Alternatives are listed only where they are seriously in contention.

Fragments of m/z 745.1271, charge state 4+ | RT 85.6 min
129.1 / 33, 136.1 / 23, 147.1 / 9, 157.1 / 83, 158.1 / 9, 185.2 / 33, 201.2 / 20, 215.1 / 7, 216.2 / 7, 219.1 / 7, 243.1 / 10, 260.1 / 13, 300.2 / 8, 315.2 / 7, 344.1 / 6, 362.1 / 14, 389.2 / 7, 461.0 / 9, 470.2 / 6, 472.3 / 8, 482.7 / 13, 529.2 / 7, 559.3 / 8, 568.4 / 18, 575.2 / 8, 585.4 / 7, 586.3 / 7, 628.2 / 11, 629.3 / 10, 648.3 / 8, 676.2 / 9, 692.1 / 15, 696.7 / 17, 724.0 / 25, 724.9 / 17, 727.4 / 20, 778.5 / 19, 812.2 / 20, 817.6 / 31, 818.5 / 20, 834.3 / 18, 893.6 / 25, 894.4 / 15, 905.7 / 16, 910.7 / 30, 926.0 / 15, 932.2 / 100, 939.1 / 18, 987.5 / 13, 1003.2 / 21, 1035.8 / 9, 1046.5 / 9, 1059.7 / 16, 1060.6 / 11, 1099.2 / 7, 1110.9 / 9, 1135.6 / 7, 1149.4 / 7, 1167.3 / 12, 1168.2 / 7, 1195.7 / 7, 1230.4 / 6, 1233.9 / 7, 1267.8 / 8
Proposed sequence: ALDDMVNTLKEISTPVDTNDRELM[+15.9949]LK, probability 0.99
Formula: C125H213N33O46S2 | Mass error: +0.3 ppm | Share of listed intensity explained: 50% | Backbone bonds with an ion: 12 of 25 | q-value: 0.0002 | Measured neutral mass: 2976.479 Da | Residues whose order the peaks leave open: A1-L2, D4-V6, N7-T8, E11-I12, S13-T14, P15-D17, T18-N19, D20-M24
Ion assignments: 932.2 [y24^3+], 157.1 [a2], 185.2 [b2], 129.1 [y1-H2O], 817.6 [y14^2+], 893.6 [y23^3+], 724.0 [y12^2+], 1003.2 [y17^2+], 778.5 [y20^3+], 568.4 [y9^2+], 939.1 [y16^2+], 1059.7 [y18^2+], 260.1 [y2], 1167.3 [y20^2+], 243.1 [y2-NH3], 147.1 [y1], 461.0 [y7^2+], 300.2 [b3], 1135.6 [y9], 389.2 [y3-H2O]

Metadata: Organism: Xenopus laevis. Conditions of this sample: material: egg extract; extract: biotinylated H3.3 N-terminal tail peptide pull-down, streptavidin beads. The proteins were cleaved with trypsin. Which instrument and fragmentation? Orbitrap Fusion and HCD. Fragment tolerance: 0.5 m/z.